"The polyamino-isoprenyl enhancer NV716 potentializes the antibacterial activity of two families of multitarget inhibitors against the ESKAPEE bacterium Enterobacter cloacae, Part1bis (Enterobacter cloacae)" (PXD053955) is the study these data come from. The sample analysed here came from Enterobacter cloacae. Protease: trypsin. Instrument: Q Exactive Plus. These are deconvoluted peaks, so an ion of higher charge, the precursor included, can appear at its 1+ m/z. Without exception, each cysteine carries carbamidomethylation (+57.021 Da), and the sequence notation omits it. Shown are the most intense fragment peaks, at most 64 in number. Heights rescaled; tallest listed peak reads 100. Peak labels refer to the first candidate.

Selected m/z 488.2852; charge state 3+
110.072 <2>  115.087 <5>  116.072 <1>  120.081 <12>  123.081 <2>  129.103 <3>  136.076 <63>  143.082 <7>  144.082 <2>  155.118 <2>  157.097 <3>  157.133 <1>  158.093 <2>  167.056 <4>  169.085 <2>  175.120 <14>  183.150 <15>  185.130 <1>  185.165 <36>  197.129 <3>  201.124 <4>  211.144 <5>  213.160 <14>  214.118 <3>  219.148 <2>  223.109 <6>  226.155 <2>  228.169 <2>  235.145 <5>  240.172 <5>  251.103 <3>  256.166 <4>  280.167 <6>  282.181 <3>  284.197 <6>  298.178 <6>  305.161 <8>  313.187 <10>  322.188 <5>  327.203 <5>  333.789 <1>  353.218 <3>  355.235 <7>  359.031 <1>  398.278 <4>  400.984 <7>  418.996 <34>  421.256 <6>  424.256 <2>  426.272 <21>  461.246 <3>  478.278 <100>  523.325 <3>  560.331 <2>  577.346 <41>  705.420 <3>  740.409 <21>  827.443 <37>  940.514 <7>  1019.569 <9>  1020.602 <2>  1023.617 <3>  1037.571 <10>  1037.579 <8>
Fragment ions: 175.12 [y1 +R]; 322.19 [y2 +F]; 421.26 [y3 +V]; 478.28 [y4 +G]; 577.35 [y5 +V]; 740.41 [y6 +Y]; 827.44 [y7 +S]; 1037.58 [y9 +PL]; 213.16 [b2 +VI]; 284.20 [b3 +A]; 355.24 [b4 +A]; 426.27 [b5 +A]; 523.33 [b6 +P]; 158.09 [y1-NH3]; 305.16 [y2-NH3]; 1019.57 [y9-H2O]; 185.17 [a2]; 398.28 [a5]; 115.09 [int AA-CO]; 129.10 [int VG-CO]; 143.08 [int AA]; 157.10 [int VG]; 157.13 [int IA-CO]; 183.15 [int PL-CO]; 185.13 [int IA]; 201.12 [int LS]; 211.14 [int PL]; 214.12 [int AAA]; 223.11 [int SY-CO]; 251.10 [int SY]; 256.17 [int IAA]; 280.17 [int PLS-H2O]; 282.18 [int APL]; 298.18 [int PLS]; 327.20 [int IAAA]; 353.22 [int AAPL]; 120.08 [imm(F)]; 136.08 [imm(Y)]
Proposed sequence: VIAAAPLSYVGVFR, firm
Modified residues: none
Molecular formula: C70H111N17O17
Calculated mass: 1461.8344 Da
Mass error: -0.4 ppm
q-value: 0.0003
Precursor neutral mass: 1461.834 Da